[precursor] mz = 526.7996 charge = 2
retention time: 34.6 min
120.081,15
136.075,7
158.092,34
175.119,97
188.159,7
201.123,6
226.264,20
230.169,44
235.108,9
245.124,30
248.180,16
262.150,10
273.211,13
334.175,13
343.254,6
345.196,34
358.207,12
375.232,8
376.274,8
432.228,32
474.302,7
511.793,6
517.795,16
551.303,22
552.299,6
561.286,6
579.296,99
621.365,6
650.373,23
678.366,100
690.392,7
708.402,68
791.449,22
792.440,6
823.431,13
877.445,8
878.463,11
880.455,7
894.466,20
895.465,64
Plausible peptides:
* (tmt)-DSFVLSR - firm, 99%
PTMs: a TMT 6/10/11-plex tag on the N-terminus | Calculated mass: 1051.5865 Da | Bond coverage: 6 of 6 | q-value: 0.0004 | Protein match: PR domain zinc finger protein 15 (PRDM15, P57071) | Residues: 36-42 | Order taken from the database: none
Labelled peaks: y1 +R (175.119), y2 +S (262.150), y3 +L (375.232), y4 +V (474.302), y5 +F (621.365), y6 +S (708.402), b1 +(tmt)-D (345.196), b2 +S (432.228), b3 +F (579.296), b4 +V (678.366), b5 +L (791.449), y1-NH3 (158.092), y2-NH3 (245.124), y3-NH3 (358.207), y6-H2O (690.392), b3-H2O (561.286), a3 (551.303), a4 (650.373), precursor-H2O++ (517.795), int(LS) (201.123), int(SF) (235.108), int(SFV) (334.175), immonium F (120.081), whole tag (230.169)

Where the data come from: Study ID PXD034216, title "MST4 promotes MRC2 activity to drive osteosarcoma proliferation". Origin (species): Homo sapiens. Cell pellets lysed in SDT buffer, FASP trypsin digestion, TMT 6-plex labelling, high-pH reverse-phase fractionation, nanoLC C18 separation, Orbitrap data-dependent top10 HCD acquisition in positive mode. Conditions of this sample: strain: SaOS-2; material: osteosarcoma cells; tmt mix: MST4 overexpression and empty vector control, three replicates each. Peptides were generated by digestion with trypsin. The instrument in this experiment was Orbitrap Fusion; ions were fragmented by HCD.